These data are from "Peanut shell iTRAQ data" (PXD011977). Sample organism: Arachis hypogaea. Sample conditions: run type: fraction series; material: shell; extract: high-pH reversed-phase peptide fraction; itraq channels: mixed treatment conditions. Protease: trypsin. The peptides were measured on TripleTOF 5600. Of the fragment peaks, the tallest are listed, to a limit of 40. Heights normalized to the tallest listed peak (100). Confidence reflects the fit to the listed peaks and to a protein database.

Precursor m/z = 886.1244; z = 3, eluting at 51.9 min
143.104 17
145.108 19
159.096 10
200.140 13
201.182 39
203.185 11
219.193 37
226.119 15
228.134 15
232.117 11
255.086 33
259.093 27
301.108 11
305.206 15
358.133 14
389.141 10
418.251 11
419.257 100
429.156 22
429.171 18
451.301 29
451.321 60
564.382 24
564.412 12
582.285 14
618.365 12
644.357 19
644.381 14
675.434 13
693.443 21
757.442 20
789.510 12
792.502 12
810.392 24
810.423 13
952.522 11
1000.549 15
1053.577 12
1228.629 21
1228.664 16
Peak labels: [(451.321, "y1"), (564.412, "y2"), (693.443, "y3"), (792.502, "y4"), (1053.577, "y6"), (419.257, "b1"), (644.357, "b3"), (757.442, "b4"), (1000.549, "b6"), (1228.664, "b8"), (675.434, "y3-H2O"), (582.285, "PQLQD internal")]
Top hit: [iTRAQ8plex]-NPQLQDLDMMLTC[Carbamidomethyl]VEIK[iTRAQ8plex]
Est. probability: 99%
Modified residues: an iTRAQ 8-plex tag on the N-terminus, carbamidomethylation on C13 and an iTRAQ 8-plex tag on K17
Mass error: -14.4 ppm
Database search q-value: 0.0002
Order not fixed by the main ion series: P2-Q3, Q5-D6, L7-D8, M9-L11, T12-C13